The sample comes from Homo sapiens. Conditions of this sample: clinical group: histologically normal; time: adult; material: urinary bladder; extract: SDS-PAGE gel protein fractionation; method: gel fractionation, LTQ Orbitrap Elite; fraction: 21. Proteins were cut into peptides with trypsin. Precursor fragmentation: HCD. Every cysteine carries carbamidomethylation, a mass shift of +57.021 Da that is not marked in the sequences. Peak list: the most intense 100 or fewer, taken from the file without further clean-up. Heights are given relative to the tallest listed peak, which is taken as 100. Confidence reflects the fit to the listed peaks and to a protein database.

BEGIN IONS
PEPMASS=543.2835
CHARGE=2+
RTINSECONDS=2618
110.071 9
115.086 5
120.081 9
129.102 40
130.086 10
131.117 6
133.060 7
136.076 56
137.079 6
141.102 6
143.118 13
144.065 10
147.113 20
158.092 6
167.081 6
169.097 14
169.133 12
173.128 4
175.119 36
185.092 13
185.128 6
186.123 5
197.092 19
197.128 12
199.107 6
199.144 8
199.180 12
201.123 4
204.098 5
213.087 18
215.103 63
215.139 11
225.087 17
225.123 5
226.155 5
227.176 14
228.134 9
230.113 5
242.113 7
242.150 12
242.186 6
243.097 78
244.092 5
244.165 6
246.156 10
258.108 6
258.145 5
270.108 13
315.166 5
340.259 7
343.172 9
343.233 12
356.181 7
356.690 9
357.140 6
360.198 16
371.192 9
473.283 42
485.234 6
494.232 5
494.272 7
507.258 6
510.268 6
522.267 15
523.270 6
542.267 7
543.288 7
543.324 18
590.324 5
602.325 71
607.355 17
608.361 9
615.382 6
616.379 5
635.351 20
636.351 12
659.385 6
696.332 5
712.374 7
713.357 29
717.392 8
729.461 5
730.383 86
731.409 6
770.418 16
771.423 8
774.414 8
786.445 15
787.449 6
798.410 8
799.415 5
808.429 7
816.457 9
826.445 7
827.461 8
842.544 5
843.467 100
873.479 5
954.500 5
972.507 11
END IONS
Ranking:
* [+42.0106]-AELQELNAR - confident
Elemental formula: C45H76N14O17
Monoisotopic mass: 1084.5513 Da
Mass error: +1.1 ppm
Explained intensity: 48%
Bond coverage: 8 of 8
Taxon: Homo sapiens
Measured neutral mass: 1084.552 Da
Residues the ladder does not order: none
Explained peaks: y7 (843.47); y6 (730.38); b2 (243.10); y5 (602.33); a2 (215.10); y4 (473.28); y1 (175.12); y6-NH3 (713.36); b2-H2O (225.09); y3 (360.20); internal-LQ (242.15); y8 (972.51); y2 (246.16); y6-H2O++ (356.69); internal-ELQ (371.19); internal-LN (228.13); y3-NH3 (343.17); y7-NH3 (826.45); y6-H2O (712.37); b3 (356.18); internal-QELN (485.23); internal-QE (258.11); y1-NH3 (158.09); y8-H2O (954.50); internal-QE-CO (230.11)